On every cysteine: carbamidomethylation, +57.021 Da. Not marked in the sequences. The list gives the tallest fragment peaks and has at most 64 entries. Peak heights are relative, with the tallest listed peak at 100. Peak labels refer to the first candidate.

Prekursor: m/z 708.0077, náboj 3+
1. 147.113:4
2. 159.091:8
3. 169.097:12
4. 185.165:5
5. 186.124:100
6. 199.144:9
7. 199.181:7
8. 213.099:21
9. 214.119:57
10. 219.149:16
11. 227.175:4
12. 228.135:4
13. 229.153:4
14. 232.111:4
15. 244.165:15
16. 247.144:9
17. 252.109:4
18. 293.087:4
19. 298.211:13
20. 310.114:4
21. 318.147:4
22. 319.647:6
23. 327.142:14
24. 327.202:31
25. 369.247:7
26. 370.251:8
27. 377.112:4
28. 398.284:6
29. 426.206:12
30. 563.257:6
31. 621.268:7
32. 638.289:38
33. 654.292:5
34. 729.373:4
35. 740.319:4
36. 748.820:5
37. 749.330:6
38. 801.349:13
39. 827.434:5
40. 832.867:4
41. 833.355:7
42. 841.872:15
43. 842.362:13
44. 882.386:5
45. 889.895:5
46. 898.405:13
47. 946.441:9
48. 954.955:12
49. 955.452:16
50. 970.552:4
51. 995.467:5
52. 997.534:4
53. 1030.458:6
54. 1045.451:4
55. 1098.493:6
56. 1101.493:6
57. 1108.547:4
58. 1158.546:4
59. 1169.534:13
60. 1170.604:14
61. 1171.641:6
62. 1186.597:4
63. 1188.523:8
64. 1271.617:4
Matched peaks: 213.099 = y2 | 327.142 = y3 | 426.206 = y4 | 638.289 = y6 | 319.647 = y6^2 | 801.349 = y7 | 1030.458 = y9 | 1101.493 = y10 | 1188.523 = y11 | 748.820 = y14^2 | 841.872 = y15^2 | 898.405 = y16^2 | 954.955 = y17^2 | 214.119 = b2 | 327.202 = b3 | 955.452 = b17^2 | 310.114 = y3-NH3 | 621.268 = y6-NH3 | 654.292 = y12-H2O^2 | 740.319 = y14-NH3^2 | 832.867 = y15-H2O^2 | 833.355 = y15-NH3^2 | 889.895 = y16-NH3^2 | 995.467 = y18-H2O^2 | 946.441 = b17-H2O^2 | 186.124 = a2 | 199.181 = internal II-CO | 227.175 = internal II | 252.109 = internal NH | 563.257 = internal PDVNH | 159.091 = immonium W
Possible identities:
- NVIIWGNHSATQYPDVNHG | high
Formula: C94H136N28O29
Matched intensity: 67%
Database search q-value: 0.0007
Taxon: Nematostella vectensis
Precursor neutral mass: 2121.001 Da
Cleavage: one end was not made by the enzyme

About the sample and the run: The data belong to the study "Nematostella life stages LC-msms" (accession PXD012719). organism=Nematostella vectensis. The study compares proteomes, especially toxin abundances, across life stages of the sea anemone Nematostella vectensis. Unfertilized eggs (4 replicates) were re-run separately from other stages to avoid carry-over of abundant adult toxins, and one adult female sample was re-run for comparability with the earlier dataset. Proteolysis was carried out with trypsin. Fragment spectra were generated by HCD and measured on Q Exactive.